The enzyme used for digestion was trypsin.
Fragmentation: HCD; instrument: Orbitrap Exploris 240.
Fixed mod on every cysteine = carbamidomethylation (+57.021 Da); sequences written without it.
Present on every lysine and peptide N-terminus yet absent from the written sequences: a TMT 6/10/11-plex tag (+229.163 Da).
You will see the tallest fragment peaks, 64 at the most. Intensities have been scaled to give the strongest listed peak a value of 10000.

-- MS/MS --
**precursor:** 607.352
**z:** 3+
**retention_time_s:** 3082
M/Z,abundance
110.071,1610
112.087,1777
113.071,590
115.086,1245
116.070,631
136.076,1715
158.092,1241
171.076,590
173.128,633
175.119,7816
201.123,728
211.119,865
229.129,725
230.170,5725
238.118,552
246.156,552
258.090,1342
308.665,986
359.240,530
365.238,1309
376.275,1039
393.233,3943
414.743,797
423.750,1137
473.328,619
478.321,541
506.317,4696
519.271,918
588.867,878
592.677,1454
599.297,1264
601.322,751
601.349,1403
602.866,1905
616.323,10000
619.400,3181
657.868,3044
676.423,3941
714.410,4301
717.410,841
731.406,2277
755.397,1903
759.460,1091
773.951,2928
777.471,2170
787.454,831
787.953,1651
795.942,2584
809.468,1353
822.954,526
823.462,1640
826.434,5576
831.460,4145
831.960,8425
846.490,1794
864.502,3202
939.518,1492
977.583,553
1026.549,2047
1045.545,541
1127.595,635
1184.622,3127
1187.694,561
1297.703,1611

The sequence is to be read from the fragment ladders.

The precursor's neutral mass is 1819.034 Da, given m/z 607.352 and charge 3+.

Beginning at water plus a proton (19.018), read the y ions from the C-terminus:
y1 175.119: +156.101 = R
y2 246.156: +71.037 = A
y3 359.240: +113.084 = L/I
y4 519.271: +160.031 = C(+57.02)
y5 616.323: +97.052 = P
Intact peptide (MH+) less the final y ion: 1203.72 = residues not identified by this step

b series, read from the N-terminus, beginning at a proton (1.007):
b1 393.233: +392.226 = Y with the terminal +229.16
b2 506.317: +113.084 = L/I
b3 619.400: +113.083 = L/I
b4 676.423: +57.023 = G
b5 777.471: +101.048 = T
b6 864.502: +87.031 = S
b7 977.583: +113.081 = L/I

The complement of y 616.323 lies 227.14 from b 977.583: a gap consistent with A + R, or L/I + N, or Q + V

What the steps support is YLLGTSL[gap 227.14]PCLAR; they leave the rest open. Mass does not tell L from I, so L stands for either.

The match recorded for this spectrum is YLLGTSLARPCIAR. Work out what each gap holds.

Gap 227.14 -> AR (227.138)
The whole peptide comes to 1819.034 Da, against 1819.034 measured.

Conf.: secure, 99%
Marked peaks:
175.12  y1
246.16  y2
359.24  y3
519.27  y4
616.32  y5
308.67  y5^2
601.32  y11^2
657.87  y12^2
714.41  y13^2
393.23  b1
506.32  b2
619.40  b3
676.42  b4
777.47  b5
864.50  b6
977.58  b7
602.87  b9^2
731.41  b11^2
787.95  b12^2
823.46  b13^2
158.09  y1-NH3
229.13  y2-NH3
599.30  y5-NH3
755.40  y6-NH3
826.43  y7-NH3
939.52  y8-NH3
1026.55  y9-NH3
1127.60  y10-NH3
1184.62  y11-NH3
1297.70  y12-NH3
759.46  b5-H2O
846.49  b6-H2O
1187.69  b9-NH3
365.24  a1
478.32  a2
601.35  parent-H2O^3
173.13  int(SL-CO)
201.12  int(SL)
258.09  int(PC)
112.09  Imm-R-NH3
136.08  Imm-Y
230.17  cleaved tag